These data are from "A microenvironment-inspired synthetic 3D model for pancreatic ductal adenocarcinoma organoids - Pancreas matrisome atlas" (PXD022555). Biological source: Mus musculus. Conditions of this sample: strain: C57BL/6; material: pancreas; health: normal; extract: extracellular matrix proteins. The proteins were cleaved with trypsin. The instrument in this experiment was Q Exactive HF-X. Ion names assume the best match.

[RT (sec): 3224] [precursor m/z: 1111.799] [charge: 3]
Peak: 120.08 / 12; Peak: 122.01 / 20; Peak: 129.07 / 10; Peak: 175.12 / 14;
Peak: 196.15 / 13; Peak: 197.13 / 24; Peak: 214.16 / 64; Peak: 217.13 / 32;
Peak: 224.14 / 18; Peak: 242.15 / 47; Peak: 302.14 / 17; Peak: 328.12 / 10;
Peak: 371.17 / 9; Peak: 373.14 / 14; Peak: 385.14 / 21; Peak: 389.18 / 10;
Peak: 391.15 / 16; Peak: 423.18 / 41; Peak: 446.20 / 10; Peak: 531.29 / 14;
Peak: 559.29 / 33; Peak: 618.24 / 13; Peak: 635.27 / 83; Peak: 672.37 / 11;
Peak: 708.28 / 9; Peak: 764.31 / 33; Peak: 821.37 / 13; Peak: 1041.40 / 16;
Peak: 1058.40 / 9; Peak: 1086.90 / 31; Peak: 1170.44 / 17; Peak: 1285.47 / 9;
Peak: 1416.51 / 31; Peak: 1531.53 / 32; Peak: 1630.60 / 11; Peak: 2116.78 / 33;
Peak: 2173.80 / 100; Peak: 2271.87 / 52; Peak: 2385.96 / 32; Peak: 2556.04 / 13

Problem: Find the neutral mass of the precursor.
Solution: 3332.375 Da, found by subtracting 1.00728 from the m/z and multiplying the difference by 3.

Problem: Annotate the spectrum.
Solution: 120.08 (imm F), 175.12 (y1+), 214.16 (a2+), 224.14 (b2-H2O+), 242.15 (b2+), 328.12 (int PDD), 373.14 (b3-H2O+), 385.14 (int GPDD), 389.18 (int PFGS), 391.15 (b3+), 423.18 (y3+), 446.20 (int PFGSG), 559.29 (int PFGSGI), 618.24 (b5-NH3+), 635.27 (b5+), 764.31 (y6+), 1041.40 (y8+), 1058.40 (y18++), 1086.90 (y19++), 1170.44 (y9+), 1285.47 (y10+), 1416.51 (y11+), 1531.53 (y12+), 1630.60 (y13+), 2271.87 (y20+)

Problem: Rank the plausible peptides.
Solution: QIC[+45.9877]PFGSGIIVGPDDSAVDMDEC[+45.9877]KEPDVC[+45.9877]R (very strong)

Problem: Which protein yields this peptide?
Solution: Fibrillin-1 (Fbn1, Q61554), residues 2111 to 2140.

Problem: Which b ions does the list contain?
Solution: b2, b3 and b5.

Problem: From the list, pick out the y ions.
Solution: y1, y3, y6, y8, y9, y10, y11, y12, y13, y18, y19 and y20.

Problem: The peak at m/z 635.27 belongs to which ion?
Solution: The ion at m/z 635.27 is b5+, corresponding to the first 5 residues (QICPF), charge 1+.